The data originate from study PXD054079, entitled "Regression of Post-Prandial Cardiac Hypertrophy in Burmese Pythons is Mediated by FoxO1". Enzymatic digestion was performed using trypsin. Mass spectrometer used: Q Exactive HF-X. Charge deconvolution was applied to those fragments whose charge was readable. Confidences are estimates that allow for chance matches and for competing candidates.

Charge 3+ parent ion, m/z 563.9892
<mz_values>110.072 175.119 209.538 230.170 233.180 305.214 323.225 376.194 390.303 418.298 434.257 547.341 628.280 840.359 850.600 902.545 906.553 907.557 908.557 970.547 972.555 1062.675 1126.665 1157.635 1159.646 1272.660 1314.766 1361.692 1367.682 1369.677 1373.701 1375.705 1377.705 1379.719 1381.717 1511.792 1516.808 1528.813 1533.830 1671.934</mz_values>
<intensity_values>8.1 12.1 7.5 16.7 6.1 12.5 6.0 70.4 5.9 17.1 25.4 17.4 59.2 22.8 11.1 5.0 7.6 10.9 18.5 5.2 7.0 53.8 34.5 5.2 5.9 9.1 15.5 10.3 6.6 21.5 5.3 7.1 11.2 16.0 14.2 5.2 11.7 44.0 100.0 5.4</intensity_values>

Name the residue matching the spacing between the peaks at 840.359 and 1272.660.
The residue mass of lysine (K) with a TMTpro tag is 432.302, which matches the gap of 432.301.

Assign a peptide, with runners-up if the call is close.
[TMTpro]-LK[TMTpro]PDHDGGSR
Estimated probability: 0.99

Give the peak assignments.
immonium H: 110.072
y1: 175.119
intact tag: 305.214
y4: 376.194
a1: 390.303
b1: 418.298
y6: 628.280
y8: 840.359
b2: 850.600
b4: 1062.675
y9: 1272.660
b6: 1314.766

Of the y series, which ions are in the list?
y1, y4, y6, y8 and y9.

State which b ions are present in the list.
b1, b2, b4 and b6.